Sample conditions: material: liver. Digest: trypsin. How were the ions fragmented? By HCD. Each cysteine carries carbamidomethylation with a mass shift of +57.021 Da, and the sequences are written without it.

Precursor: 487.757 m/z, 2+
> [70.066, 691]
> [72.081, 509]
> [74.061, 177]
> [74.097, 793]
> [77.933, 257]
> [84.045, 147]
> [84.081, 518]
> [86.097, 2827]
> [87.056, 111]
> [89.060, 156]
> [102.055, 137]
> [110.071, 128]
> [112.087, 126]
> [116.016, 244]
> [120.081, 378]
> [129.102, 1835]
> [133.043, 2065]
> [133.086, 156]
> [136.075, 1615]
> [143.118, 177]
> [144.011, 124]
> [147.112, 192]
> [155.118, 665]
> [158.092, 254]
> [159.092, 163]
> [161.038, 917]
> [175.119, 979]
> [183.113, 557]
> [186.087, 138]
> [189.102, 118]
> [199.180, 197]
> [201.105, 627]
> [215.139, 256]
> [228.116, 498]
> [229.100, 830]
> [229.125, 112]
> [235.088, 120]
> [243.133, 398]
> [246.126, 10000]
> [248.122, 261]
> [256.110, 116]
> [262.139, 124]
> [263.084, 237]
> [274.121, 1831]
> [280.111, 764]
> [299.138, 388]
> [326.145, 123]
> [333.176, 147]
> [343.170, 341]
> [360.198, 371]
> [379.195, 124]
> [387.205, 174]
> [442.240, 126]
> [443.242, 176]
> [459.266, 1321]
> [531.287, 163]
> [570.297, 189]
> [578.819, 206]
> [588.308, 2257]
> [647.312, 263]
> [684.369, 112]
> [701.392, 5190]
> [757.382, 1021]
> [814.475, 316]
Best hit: CIIEVNAR
Certainty: confident
Next best: -
Modified residues: only the fixed ones; Calculated mass: 973.5015 Da; Explained intensity: 65%; Bond coverage: 6 of 7; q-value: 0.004; Specificity: one end was not made by the enzyme; Stretches of unproven order: N6-A7
Fragment annotation:
72.08,immonium V
84.05,immonium E-18
86.10,immonium L/I
87.06,immonium N
102.06,immonium E
112.09,immonium R-17
133.04,a1
158.09,y1-17
175.12,y1
186.09,int(NA)
215.14,int(IE-28)
243.13,int(IE)
246.13,a2
256.11,b2-18
274.12,b2
343.17,y3-17
360.20,y3
387.21,b3
442.24,y4-17
459.27,y4
570.30,y5-18
588.31,y5
684.37,y6-17
701.39,y6
814.48,y7